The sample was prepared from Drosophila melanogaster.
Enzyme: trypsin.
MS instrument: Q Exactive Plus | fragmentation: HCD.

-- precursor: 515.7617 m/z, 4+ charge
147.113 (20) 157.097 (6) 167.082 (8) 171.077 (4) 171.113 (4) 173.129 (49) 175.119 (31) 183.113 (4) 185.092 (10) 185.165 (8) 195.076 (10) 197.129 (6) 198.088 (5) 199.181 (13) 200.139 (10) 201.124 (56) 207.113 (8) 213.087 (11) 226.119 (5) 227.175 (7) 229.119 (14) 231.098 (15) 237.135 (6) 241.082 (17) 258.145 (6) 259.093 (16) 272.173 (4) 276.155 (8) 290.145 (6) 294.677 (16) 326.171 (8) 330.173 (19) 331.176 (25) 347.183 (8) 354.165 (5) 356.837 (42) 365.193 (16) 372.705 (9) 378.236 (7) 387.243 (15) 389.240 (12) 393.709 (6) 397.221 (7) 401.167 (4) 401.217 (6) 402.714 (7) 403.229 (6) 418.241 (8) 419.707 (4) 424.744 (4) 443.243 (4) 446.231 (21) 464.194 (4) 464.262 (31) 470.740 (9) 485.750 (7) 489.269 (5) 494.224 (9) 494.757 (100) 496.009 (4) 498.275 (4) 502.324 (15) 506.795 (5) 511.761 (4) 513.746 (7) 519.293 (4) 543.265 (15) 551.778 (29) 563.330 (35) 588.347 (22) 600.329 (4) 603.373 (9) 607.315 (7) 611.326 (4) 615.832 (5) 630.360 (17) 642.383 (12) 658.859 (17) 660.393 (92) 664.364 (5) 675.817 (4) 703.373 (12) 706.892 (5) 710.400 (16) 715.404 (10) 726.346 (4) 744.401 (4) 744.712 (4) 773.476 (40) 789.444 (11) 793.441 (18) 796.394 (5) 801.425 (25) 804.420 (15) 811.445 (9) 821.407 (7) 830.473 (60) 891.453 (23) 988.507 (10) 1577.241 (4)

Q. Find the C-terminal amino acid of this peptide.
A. Arginine, written R.

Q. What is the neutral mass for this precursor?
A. 2059.018 Da, obtained as 4 × (m/z − 1.00728).

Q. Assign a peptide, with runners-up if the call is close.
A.
1) NLHVVFTM[Oxidation]NPSTDGLKDR [0.99]

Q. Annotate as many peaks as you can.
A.
175.119,y1
200.139,a2
290.145,y2
294.677,y5(2+)
330.173,y9(3+)
347.183,b3-H2O
365.193,b3
393.709,y7-H2O(2+)
397.221,b7-H2O(2+)
401.167,int PSTD
401.217,y3-NH3
402.714,y7(2+)
418.241,y3
446.231,y8(2+)
464.262,b4
470.740,b8-H2O(2+)
485.750,y9-H2O(2+)
494.757,y9(2+)
543.265,y10-NH3(2+)
551.778,y10(2+)
563.330,b5
588.347,y5
675.817,y12(2+)
703.373,y6
710.400,b6
793.441,b7-H2O
804.420,y7
811.445,b7
891.453,y8
988.507,y9
Apparently also in the isolation window: EEIGTLLEK/2 at m/z 516.28, with y1 147.113, b2 259.093, y2 276.155, y3 389.240, y4 502.324, y5 603.373, y6 660.393, y7 773.476